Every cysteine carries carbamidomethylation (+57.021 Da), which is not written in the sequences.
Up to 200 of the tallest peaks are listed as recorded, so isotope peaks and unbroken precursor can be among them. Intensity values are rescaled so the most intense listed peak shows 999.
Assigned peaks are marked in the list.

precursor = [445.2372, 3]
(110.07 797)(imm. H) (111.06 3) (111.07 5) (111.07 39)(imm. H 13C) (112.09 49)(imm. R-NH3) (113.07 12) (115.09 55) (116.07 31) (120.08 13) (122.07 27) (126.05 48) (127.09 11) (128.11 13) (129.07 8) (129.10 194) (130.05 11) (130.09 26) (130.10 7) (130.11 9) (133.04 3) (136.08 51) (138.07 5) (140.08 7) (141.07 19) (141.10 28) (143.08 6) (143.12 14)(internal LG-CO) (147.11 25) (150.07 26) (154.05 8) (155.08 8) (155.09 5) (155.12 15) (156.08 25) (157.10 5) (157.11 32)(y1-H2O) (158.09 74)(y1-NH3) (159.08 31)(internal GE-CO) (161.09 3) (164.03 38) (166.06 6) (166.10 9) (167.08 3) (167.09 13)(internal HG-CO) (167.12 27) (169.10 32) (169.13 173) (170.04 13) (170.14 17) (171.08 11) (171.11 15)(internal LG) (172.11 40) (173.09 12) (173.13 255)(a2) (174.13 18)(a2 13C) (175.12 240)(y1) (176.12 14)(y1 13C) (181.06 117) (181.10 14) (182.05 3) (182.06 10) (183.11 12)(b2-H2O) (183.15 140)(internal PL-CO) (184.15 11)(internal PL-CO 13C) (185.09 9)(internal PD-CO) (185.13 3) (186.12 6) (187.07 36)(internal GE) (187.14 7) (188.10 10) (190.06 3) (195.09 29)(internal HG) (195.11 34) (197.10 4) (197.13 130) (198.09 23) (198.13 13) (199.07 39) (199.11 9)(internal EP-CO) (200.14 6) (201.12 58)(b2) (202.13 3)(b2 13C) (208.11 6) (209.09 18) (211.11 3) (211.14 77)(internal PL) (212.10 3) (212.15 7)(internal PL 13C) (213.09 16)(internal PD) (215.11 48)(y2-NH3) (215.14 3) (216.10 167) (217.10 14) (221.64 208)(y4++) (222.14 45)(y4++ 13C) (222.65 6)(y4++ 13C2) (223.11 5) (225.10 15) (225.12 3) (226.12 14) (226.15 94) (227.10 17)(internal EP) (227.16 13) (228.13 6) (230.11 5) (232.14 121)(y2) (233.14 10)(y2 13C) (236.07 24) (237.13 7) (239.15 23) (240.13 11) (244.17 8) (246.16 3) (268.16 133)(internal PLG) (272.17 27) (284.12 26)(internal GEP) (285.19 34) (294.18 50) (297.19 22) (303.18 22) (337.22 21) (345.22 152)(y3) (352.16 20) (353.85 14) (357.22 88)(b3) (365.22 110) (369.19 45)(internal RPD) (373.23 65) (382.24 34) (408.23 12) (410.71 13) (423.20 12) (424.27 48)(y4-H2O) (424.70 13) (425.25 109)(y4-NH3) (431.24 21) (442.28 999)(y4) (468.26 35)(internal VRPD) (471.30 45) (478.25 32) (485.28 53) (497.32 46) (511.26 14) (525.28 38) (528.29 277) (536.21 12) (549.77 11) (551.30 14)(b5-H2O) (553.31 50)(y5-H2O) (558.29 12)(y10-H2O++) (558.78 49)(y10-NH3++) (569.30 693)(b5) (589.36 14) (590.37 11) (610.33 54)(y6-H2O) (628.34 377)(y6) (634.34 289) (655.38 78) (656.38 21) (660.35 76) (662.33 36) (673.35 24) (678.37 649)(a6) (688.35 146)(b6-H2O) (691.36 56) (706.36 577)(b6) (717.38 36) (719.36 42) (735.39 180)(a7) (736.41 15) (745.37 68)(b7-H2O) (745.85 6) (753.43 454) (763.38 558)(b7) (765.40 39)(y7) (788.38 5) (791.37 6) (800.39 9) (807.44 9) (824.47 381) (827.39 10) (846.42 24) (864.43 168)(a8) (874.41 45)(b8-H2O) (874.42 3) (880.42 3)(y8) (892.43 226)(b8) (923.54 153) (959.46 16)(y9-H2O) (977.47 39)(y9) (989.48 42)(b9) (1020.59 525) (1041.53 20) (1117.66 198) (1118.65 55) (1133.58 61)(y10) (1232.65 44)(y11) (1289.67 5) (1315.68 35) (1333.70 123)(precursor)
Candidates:
1. TVRPDHGEPLGR - high
Modifications: none
Formula: C56H92N20O18
Calculated monoisotopic mass: 1332.6898 Da
Precursor error: -0.1 ppm
Backbone bonds with an ion: 11 of 11
Termini: one end was not made by the enzyme

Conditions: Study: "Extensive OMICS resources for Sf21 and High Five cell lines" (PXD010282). Species in the dataset: Spodoptera frugiperda and Trichoplusia ni. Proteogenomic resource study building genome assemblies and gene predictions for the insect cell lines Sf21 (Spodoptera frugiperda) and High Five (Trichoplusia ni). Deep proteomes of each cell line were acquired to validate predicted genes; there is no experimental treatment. Sample details: strain: Sf21; material: cells; extract: tryptic peptides, high pH reversed-phase prefractionated; method: MaxQuant Andromeda peak list, HCD FTMS. Proteolytic enzyme: trypsin. Note that fragments of known charge are reported as if singly charged.